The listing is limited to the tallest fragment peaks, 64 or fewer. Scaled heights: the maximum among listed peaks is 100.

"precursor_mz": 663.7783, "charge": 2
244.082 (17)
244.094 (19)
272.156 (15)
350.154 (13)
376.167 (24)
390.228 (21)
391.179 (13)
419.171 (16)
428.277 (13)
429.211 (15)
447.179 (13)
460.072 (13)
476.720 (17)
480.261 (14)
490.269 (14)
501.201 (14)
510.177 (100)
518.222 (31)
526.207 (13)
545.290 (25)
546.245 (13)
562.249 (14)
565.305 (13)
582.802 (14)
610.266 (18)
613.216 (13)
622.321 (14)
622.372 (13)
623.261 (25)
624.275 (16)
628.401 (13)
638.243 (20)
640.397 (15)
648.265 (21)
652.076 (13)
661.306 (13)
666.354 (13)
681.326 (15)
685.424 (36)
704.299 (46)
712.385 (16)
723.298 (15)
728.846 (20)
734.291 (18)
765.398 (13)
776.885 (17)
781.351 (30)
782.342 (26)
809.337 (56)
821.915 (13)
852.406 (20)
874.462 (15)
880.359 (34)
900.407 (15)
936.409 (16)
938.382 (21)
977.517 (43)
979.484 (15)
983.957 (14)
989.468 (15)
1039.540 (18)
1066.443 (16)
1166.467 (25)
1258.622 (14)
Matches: {"YWC(+57.02)LWEGAQN": "confident"}
Chemical formula: C61H79N15O17S
Theoretical neutral mass: 1325.5499 Da
Explained intensity: 30%
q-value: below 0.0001
Protein match: Polymeric immunoglobulin receptor (PIGR, P01833)
Location: 383-392
Organism: Homo sapiens
Measured neutral mass: 1325.542 Da
Specificity: one end was not made by the enzyme
Peak annotations:
244.09  y2-NH3
350.15  b2
429.21  internal LWE
501.20  y5-NH3
510.18  b3
518.22  y5
623.26  b4
704.30  y6
781.35  a5
809.34  b5
938.38  b6
1066.44  b8

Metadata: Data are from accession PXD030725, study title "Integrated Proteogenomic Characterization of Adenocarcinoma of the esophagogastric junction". Source species: Homo sapiens. Recorded for this sample: material: esophagogastric junction tissue. Protease: trypsin. Measured on autoflex.